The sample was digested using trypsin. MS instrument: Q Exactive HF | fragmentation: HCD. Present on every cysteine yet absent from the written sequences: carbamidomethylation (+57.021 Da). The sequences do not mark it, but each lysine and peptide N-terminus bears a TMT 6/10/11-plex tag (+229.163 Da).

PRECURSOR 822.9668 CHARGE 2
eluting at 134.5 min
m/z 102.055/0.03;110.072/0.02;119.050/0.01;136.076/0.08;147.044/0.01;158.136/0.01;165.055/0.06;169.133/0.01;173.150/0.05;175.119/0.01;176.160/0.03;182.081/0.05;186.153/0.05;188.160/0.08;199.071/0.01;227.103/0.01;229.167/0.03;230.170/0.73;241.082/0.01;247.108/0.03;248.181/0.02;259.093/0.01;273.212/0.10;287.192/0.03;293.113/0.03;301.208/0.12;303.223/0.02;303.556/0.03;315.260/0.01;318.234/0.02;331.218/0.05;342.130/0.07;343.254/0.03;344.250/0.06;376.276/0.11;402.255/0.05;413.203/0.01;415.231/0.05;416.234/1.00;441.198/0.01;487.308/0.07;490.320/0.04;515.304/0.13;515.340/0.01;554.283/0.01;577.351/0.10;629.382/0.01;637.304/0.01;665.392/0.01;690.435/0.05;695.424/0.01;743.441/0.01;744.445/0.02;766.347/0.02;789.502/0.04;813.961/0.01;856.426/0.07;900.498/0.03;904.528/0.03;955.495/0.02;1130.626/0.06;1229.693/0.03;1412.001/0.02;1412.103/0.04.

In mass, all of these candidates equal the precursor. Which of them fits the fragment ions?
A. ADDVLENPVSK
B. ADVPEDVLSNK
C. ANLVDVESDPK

(B)

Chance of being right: 99%
Peak annotations:
102.055 imm E
227.103 internal PE
230.170 cleaved tag
273.212 a1+
301.208 b1+
342.130 internal PED
376.276 y1+
416.234 b2+
441.198 internal DVPE
487.308 a3+
490.320 y2+
515.304 b3+
554.283 internal PEDVL
577.351 y3+
690.435 y4+
789.502 y5+
813.961 parent-H2O++
856.426 b6+
904.528 y6+
955.495 b7+
1130.626 y8+
1229.693 y9+